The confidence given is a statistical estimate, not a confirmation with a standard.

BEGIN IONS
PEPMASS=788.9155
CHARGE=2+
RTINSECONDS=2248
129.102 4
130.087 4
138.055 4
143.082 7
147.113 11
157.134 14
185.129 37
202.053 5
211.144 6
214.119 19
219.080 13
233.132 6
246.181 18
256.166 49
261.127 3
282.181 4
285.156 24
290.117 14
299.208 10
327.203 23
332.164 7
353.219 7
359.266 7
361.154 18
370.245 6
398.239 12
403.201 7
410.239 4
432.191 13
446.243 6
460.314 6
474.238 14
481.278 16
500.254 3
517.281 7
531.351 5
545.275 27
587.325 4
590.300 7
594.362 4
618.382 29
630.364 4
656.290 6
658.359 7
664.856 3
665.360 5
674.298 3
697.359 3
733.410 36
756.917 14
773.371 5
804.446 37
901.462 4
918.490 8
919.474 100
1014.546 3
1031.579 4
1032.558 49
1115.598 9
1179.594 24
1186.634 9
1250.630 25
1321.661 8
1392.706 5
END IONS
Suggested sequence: IAAAAM[+15.9949]IN[+0.9840]AN[+0.9840]SATIVK - near certain, 99%
Mods: oxidation on M6, deamidation on N8 and deamidation on N10; Cleavages seen: 14 of 15; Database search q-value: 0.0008; Taxon: Synechocystis sp.
Peak annotations: y1 at 147.11 | y2 at 246.18 | y3 at 359.27 | y4 at 460.31 | y5 at 531.35 | y6 at 618.38 | y7 at 733.41 | y8 at 804.45 | y9 at 919.47 | y10 at 1032.56 | y11 at 1179.59 | y11(2+) at 590.30 | y12 at 1250.63 | y13 at 1321.66 | y14 at 1392.71 | b2 at 185.13 | b3 at 256.17 | b4 at 327.20 | b5 at 398.24 | b6 at 545.28 | b7 at 658.36 | y1-H2O at 129.10 | y1-NH3 at 130.09 | y9-H2O at 901.46 | y10-H2O at 1014.55 | y11-CH4SO at 1115.60 | y12-CH4SO at 1186.63 | b6-CH4SO at 481.28 | b7-CH4SO at 594.36 | a2 at 157.13 | a4 at 299.21 | a5 at 370.25 | a6 at 517.28 | a7 at 630.36 | precursor-CH4SO(2+) at 756.92 | internal AA at 143.08 | internal AAA at 214.12 | internal AM[+15.9949] at 219.08 | internal M[+15.9949]I-CO at 233.13 | internal M[+15.9949]I at 261.13 | internal AAAA at 285.16 | internal AAM[+15.9949] at 290.12 | internal AM[+15.9949]I at 332.16 | internal AAAM[+15.9949] at 361.15 | internal AAM[+15.9949]I at 403.20

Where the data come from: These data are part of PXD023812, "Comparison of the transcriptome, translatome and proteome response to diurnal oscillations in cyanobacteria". The sample derives from Synechocystis sp. PCC 6803 substr. GT-I. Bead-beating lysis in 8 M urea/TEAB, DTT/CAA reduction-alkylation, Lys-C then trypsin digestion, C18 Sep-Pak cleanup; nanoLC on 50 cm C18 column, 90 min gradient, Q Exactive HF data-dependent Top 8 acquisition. Conditions of this sample: strain: PCC 6803 substrain GT-I; material: cells; medium: BG-11; setting: turbidostat photobioreactor, artificial day-night light regime, 7% CO2. Protease: trypsin. Fragmentation: HCD; instrument: Q Exactive HF.